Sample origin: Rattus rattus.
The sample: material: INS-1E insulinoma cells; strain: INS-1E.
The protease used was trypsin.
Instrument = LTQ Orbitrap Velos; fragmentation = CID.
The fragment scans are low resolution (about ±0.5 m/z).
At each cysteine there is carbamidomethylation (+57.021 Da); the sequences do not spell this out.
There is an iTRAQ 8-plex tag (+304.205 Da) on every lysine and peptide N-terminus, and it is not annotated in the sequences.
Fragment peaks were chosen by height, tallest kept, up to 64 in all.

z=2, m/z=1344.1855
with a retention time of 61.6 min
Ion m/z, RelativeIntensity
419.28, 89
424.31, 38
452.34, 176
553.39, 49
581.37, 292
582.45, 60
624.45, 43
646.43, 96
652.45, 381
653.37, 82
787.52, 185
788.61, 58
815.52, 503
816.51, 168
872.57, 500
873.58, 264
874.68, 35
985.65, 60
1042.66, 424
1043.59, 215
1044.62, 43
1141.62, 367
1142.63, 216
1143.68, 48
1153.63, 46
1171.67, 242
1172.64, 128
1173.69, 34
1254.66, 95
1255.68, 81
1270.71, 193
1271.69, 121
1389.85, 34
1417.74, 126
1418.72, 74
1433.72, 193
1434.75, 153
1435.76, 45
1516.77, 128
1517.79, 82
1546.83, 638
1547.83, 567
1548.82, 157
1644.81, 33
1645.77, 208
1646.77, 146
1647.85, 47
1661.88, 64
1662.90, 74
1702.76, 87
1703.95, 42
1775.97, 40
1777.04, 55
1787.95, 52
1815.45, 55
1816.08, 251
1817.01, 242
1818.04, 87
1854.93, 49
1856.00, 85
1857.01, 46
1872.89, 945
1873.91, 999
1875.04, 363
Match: FEAYPNDLYVEGLPENIPFR (prob. 0.99)
Modifications: only the fixed ones
Mass error: -0.8 ppm
Explained intensity: 91%
Bonds covered: 15 of 19
Measured neutral mass: 2686.356 Da
Residues the ladder does not order: P14-E15, N16-I17, P18-R20
Peaks accounted for: 419.28 = y3; 646.43 = y5; 872.57 = y7; 985.65 = y8; 1042.66 = y9; 1171.67 = y10; 1270.71 = y11; 1433.72 = y12; 1546.83 = y13; 1661.88 = y14; 1775.97 = y15; 1872.89 = y16; 452.34 = b1; 581.37 = b2; 652.45 = b3; 815.52 = b4; 1141.62 = b7; 1254.66 = b8; 1417.74 = b9; 1516.77 = b10; 1645.77 = b11; 1702.76 = b12; 1816.08 = b13; 1153.63 = y10-H2O; 1644.81 = y14-NH3; 1854.93 = y16-H2O; 1856.00 = y16-NH3; 424.31 = a1; 553.39 = a2; 624.45 = a3; 787.52 = a4; 1389.85 = a9; 1787.95 = a13; 582.45 = b2 M+1; 653.37 = b3 M+1; 816.51 = b4 M+1; 873.58 = y7 M+1; 1043.59 = y9 M+1; 1142.63 = b7 M+1; 1172.64 = y10 M+1; 1255.68 = b8 M+1; 1271.69 = y11 M+1; 1418.72 = b9 M+1; 1434.75 = y12 M+1; 1517.79 = b10 M+1; 1547.83 = y13 M+1; 1646.77 = b11 M+1; 1662.90 = y14 M+1; 1703.95 = b12 M+1; 1817.01 = b13 M+1; 1857.01 = y16-NH3 M+1; 1873.91 = y16 M+1